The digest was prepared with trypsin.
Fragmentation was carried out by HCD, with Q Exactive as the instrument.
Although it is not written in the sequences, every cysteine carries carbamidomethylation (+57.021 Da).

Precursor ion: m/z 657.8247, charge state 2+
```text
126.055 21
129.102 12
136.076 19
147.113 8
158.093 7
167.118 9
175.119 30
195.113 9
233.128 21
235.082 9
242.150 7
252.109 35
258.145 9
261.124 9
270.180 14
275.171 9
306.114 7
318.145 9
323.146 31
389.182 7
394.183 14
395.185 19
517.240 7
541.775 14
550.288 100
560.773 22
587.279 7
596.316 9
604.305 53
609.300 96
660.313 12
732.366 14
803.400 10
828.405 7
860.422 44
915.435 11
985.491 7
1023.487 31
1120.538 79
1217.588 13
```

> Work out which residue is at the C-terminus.
R = arginine.

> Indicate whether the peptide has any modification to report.
No modification to report.

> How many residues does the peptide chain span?
13 residues long.

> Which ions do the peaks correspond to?
immonium Y: 136.076
y1-NH3: 158.093
a2: 167.118
y1: 175.119
b2: 195.113
internal-PY-CO: 233.128
internal-PY: 261.124
internal-PYG: 318.145
internal-PYGA: 389.182
internal-PYGAQ: 517.240
y11^2: 560.773
y6-NH3: 587.279
y6: 604.305
y12^2: 609.300
y7: 732.366
y8: 803.400
y9: 860.422
y10: 1023.487
y11: 1120.538
y12: 1217.588

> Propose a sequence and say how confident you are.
{"PPPYGAQPSSSAR": "99%"}

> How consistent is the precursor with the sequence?
A theoretical m/z of 657.8255 puts the error at -1.2 ppm.